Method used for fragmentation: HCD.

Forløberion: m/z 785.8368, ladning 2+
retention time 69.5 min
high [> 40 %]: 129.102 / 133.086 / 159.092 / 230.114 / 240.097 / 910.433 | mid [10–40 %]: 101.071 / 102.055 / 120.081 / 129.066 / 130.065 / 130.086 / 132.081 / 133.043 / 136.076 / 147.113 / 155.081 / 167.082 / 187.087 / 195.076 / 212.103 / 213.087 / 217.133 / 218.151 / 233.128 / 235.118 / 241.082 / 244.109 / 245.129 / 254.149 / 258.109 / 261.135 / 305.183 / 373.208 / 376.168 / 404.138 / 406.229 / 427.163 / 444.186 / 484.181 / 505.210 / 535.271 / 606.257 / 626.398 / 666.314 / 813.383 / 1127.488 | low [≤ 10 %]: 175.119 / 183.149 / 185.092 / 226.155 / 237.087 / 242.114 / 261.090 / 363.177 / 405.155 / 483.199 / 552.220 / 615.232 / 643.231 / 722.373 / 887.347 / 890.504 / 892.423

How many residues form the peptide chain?
It has 13 residues.

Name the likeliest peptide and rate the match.
QEWGC[Carbamidomethyl]PFMETSAK
Confidence: almost certain

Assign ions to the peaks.
101.071 a1, 102.055 E immonium, 120.081 F immonium, 129.102 y1-H2O, 130.086 y1-NH3, 133.043 C(cam) immonium, 147.113 y1, 159.092 W immonium, 217.133 internal PF-CO, 218.151 y2, 230.114 a2, 240.097 b2-H2O, 241.082 b2-NH3, 244.109 internal WG, 245.129 internal PF, 258.109 b2, 261.090 internal ME, 305.183 y3, 376.168 internal PFM, 404.138 internal WGC[Carbamidomethyl], 406.229 y4, 427.163 b3-NH3, 444.186 b3, 483.199 b4-H2O, 484.181 b4-NH3, 505.210 internal PFME, 535.271 y5, 606.257 internal PFMET, 643.231 b5-H2O, 666.314 y6, 813.383 y7, 887.347 b7-H2O, 892.423 y8-H2O, 910.433 y8, 1127.488 y10

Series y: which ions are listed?
y1, y2, y3, y4, y5, y6, y7, y8 and y10.

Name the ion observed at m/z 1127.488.
m/z 1127.488 is assigned as y10, that is, the last 10 residues (GCPFMETSAK), charge 1+.

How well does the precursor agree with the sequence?
Theoretical m/z 785.8369; mass error -0.1 ppm.